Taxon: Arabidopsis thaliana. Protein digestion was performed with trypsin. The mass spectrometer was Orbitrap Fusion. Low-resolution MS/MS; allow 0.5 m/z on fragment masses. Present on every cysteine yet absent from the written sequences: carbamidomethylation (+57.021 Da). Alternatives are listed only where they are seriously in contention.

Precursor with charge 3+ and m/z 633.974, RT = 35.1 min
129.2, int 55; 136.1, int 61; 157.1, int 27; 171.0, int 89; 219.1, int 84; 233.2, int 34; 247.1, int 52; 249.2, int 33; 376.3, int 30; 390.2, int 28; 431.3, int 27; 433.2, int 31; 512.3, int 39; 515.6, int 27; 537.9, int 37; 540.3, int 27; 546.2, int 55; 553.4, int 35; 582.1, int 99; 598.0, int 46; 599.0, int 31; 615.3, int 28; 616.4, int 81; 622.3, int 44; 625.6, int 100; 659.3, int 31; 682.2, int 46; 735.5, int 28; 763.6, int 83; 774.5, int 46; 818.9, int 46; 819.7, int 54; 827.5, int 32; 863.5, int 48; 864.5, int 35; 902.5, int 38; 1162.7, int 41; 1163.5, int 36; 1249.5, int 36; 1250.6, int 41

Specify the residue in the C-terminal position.
The residue is arginine (R).

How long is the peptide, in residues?
Number of residues: 15.

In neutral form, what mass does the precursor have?
Applying (m/z − 1.00728) × 3 yields 1898.900 Da.

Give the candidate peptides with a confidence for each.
{"DMQYISPYKDFSHLR": "secure"}

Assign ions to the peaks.
136.1 is imm. Y, 157.1 is y1-H2O, 219.1 is a2, 247.1 is b2, 512.3 is y4, 582.1 is y9++, 625.6 is y10++, 659.3 is y5, 682.2 is y11++, 763.6 is y12++, 774.5 is y6, 827.5 is y13++, 863.5 is b14++, 902.5 is y7, 1162.7 is y9, 1163.5 is y9 13C, 1249.5 is y10

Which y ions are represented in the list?
y4, y5, y6, y7, y9, y10, y11, y12 and y13.

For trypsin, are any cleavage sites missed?
Yes, 1: after K9.

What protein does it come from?
Protein WHAT'S THIS FACTOR 1 homolog, chloroplastic (At4g01037, A0MFS5), residues 299 to 313 (other genes whose proteins hold it: 1).

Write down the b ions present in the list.
b2 and b14.